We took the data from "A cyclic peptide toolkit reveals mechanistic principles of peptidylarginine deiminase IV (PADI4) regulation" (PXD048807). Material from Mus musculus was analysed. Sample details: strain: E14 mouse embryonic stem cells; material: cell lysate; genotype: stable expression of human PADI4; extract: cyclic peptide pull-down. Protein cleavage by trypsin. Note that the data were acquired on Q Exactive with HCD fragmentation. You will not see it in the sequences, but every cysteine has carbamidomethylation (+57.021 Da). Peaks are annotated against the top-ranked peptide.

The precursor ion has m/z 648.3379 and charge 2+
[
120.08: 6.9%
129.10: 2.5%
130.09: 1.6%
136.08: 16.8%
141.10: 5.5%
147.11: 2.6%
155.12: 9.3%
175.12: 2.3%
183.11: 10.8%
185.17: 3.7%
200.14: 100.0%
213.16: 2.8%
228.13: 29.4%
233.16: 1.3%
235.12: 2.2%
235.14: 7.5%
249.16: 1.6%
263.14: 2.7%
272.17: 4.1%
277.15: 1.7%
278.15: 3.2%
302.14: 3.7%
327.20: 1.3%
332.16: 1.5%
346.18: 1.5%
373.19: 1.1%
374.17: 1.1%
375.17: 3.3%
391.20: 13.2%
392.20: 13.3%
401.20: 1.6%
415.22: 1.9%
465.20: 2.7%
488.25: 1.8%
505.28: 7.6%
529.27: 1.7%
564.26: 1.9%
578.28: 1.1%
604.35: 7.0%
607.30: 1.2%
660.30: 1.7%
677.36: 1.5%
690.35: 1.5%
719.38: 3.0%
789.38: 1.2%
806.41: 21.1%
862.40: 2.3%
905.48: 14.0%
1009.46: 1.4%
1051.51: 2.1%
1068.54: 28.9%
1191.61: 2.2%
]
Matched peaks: 129.10: y1-H2O | 130.09: y1-NH3 | 136.08: immonium Y | 147.11: y1 | 185.17: int(VL-CO) | 200.14: a2 | 213.16: int(VL) | 228.13: b2 | 235.14: int(YV-CO) | 249.16: int(IY-CO) | 263.14: int(YV) | 277.15: int(IY) | 278.15: y2 | 302.14: int(VSD) | 327.20: int(VLN) | 374.17: b3-NH3 | 375.17: y3-NH3 | 391.20: b3 | 392.20: y3 | 401.20: int(VSDV) | 415.22: int(SDVL) | 465.20: int(YVSD) | 488.25: y4-NH3 | 505.28: y4 | 604.35: y5 | 719.38: y6 | 789.38: y7-NH3 | 806.41: y7 | 905.48: y8 | 1051.51: y9-NH3 | 1068.54: y9
Candidate: NIYVSDVLNMK 99%
PTMs: none; Formula: C57H94N14O18S; Bond coverage: 9 of 10; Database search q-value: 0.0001; Source protein: LINE-1 type transposase domain-containing protein 1 (L1td1, Q587J6); Residues: 555-565; Taxon: Mus musculus; Precursor neutral mass: 1294.661 Da; Order not fixed by the main ion series: N1-I2